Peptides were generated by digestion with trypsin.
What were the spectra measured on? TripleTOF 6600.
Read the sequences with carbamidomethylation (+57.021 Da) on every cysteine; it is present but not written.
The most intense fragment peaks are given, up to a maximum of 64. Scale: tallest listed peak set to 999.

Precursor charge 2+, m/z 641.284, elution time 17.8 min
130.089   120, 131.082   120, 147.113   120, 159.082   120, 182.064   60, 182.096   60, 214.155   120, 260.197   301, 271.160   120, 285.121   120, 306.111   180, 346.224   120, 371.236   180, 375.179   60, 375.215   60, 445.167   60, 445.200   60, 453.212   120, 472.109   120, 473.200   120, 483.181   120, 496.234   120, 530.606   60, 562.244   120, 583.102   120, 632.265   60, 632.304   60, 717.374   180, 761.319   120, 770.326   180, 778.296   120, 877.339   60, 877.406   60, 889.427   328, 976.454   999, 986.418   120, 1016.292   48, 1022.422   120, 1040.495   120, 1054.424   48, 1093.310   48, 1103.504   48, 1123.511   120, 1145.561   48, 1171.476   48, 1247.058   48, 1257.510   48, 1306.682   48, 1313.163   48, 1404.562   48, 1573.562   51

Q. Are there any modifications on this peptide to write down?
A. Yes. Modification entry: oxidation on M3.

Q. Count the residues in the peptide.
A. 12 amino acid residues.

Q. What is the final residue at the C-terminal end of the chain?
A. K = lysine.

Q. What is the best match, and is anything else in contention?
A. SAM[+15.9949]SGDNVDEIK
Probability: 0.99

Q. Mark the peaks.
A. 976.454 y_9; 889.427 y_8; 260.197 y_2; 306.111 b_3; 371.236 y_3-H2O; 717.374 y_6; 130.089 y_1-NH3; 131.082 a_2; 147.113 y_1; 562.244 y_10++; 778.296 b_8; 1123.511 y_10

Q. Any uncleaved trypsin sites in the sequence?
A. Missed sites: 0.

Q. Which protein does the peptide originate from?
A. Heat shock 70 kDa protein, mitochondrial (A0A076L2J5), residues 626 to 637; it is shared, with other genes numbering 3.